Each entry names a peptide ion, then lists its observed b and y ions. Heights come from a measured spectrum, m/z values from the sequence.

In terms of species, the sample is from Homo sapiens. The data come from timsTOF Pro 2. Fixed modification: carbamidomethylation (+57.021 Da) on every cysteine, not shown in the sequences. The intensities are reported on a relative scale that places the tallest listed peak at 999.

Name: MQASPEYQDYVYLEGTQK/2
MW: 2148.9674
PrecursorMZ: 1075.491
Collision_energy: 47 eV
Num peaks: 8
331.14 775 b3
418.18 775 b4
644.27 999 b6
807.33 500 b7
935.39 387 b8
937.50 367 y8
1100.56 601 y9
1215.59 581 y10

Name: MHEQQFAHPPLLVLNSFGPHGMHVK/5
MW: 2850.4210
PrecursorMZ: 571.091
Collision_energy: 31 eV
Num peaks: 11
383.24 345 y3
553.75 683 b9 2+
571.30 304 y5
654.27 427 b5
658.81 520 b11 2+
711.87 608 y13 2+
715.36 520 b12 2+
805.41 228 y7
862.44 999 y8
872.37 386 b7
1009.50 310 y9

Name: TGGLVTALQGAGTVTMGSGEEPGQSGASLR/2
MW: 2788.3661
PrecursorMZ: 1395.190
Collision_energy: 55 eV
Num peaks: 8
590.33 999 y6
713.42 546 b8
775.41 520 y8
872.46 395 y9
1001.50 403 y10
1127.61 277 b13
1226.67 344 b14
1458.76 176 b16

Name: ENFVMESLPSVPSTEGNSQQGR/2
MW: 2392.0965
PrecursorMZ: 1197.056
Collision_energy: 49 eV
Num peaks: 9
391.16 999 b3
575.29 550 y5
750.31 808 b6
837.34 550 b7
950.43 528 b8
976.44 696 y9
1160.53 573 y11
1233.58 517 b11
1443.68 202 y14